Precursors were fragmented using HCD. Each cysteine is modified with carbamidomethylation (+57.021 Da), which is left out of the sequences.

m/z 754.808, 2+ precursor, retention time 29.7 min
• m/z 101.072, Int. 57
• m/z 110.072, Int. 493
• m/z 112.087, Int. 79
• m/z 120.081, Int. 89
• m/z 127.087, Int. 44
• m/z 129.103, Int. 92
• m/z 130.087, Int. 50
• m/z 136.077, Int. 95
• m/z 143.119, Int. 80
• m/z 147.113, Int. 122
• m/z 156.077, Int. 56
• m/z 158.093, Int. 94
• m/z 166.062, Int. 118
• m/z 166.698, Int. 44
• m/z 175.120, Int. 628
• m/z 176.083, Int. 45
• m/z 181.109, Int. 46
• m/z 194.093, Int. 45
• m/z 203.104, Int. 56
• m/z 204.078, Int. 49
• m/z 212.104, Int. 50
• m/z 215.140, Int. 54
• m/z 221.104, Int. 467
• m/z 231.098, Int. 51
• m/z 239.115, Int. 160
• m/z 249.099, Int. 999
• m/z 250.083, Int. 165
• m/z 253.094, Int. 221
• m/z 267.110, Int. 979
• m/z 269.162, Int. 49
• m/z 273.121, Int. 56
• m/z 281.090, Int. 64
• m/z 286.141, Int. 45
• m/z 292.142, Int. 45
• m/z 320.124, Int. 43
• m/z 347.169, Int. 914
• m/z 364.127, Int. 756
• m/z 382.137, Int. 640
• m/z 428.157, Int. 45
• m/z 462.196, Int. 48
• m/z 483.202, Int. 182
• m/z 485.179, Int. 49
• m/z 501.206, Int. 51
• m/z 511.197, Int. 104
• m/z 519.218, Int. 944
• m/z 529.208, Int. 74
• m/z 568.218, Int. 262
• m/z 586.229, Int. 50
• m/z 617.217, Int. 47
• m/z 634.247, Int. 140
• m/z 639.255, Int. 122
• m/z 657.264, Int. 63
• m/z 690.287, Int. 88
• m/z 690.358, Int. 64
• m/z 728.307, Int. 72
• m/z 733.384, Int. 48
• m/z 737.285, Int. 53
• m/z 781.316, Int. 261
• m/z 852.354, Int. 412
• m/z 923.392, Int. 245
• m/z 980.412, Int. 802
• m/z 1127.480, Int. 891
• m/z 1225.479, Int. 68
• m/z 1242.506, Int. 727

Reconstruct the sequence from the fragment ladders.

The precursor is at m/z 754.808, its charge is 2+, and its neutral mass is 1507.601 Da.

y ions, from the C-terminus, starting at water plus a proton (19.018):
y1 175.120: +156.102 = R
y3 347.169: +172.049 = a gap (could be D + G, in either order)
y4 462.196: +115.027 = D
y5 519.218: +57.022 = G
y6 634.247: +115.029 = D
y7 781.316: +147.069 = F
y8 852.354: +71.038 = A
y9 923.392: +71.038 = A
y10 980.412: +57.020 = G
y11 1127.480: +147.068 = F
y12 1242.506: +115.026 = D
The gap from the last y ion to the whole peptide (MH+) is 266.10, which corresponds to a gap (could be E + H, in either order)

b ions, from the N-terminus, starting at a proton (1.007):
b2 267.110: +266.103 = a gap (could be E + H, in either order)
b3 382.137: +115.027 = D
b4 529.208: +147.071 = F
b5 586.229: +57.021 = G
b6 657.264: +71.035 = A
b7 728.307: +71.043 = A

These steps get as far as <gap 266.103>DFGAAFDGD<gap 172.049>R, leaving the gaps open.

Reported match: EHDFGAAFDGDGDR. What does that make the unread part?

266.103 Da is EH, whose residues add up to 266.102.
172.049 Da is GD, whose residues add up to 172.048.
Calculated mass 1507.596 Da; observed 1507.601 Da.

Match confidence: very strong, 99%
Marked peaks: imm(H) at 110.07, imm(R-NH3) at 112.09, imm(F) at 120.08, y1-NH3 at 158.09, y1 at 175.12, a2 at 239.12, b2-H2O at 249.10, internal HD at 253.09, b2 at 267.11, y2-NH3 at 273.12, internal DFG at 320.12, y3 at 347.17, b3-H2O at 364.13, b3 at 382.14, y4 at 462.20, y5-H2O at 501.21, b4-H2O at 511.20, y5 at 519.22, b4 at 529.21, b5-H2O at 568.22, b5 at 586.23, y6-NH3 at 617.22, y6 at 634.25, b6-H2O at 639.26, b6 at 657.26, y13²⁺ at 690.29, b7 at 728.31, y7 at 781.32, y8 at 852.35, y9 at 923.39, y10 at 980.41, y11 at 1127.48, y12-NH3 at 1225.48, y12 at 1242.51